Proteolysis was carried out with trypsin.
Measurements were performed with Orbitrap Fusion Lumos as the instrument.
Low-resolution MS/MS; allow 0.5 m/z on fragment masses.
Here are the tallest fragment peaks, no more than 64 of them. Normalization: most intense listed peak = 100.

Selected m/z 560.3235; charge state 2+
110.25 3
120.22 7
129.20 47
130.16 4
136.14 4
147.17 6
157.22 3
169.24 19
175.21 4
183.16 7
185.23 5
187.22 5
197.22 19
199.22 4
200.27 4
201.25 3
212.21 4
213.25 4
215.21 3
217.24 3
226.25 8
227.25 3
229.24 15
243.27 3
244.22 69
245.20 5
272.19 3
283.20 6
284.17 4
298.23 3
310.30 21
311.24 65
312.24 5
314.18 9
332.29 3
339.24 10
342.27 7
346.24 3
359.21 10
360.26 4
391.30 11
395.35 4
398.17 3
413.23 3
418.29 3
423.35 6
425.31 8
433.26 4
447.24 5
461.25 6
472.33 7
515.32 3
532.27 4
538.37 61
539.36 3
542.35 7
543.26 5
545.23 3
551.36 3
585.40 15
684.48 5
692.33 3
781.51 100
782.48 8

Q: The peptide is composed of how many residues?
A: Length: 11 residues.

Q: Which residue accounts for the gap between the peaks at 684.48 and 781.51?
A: Observed difference: 97.03. Matching residue: proline (P). Residue mass: 97.05.

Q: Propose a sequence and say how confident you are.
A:
1) [-17.0265]-QAGVPVLIDPK (prob. 99%)

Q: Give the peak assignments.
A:
129.20,y1-H2O
147.17,y1
183.16,b2
212.21,a3
226.25,y2-H2O
244.22,y2
311.24,a4
339.24,b4
359.21,y3
391.30,y7(2+)
418.29,b5-H2O
472.33,y4
585.40,y5
684.48,y6
781.51,y7
782.48,y7 isotope

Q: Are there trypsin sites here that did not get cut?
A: No missed sites.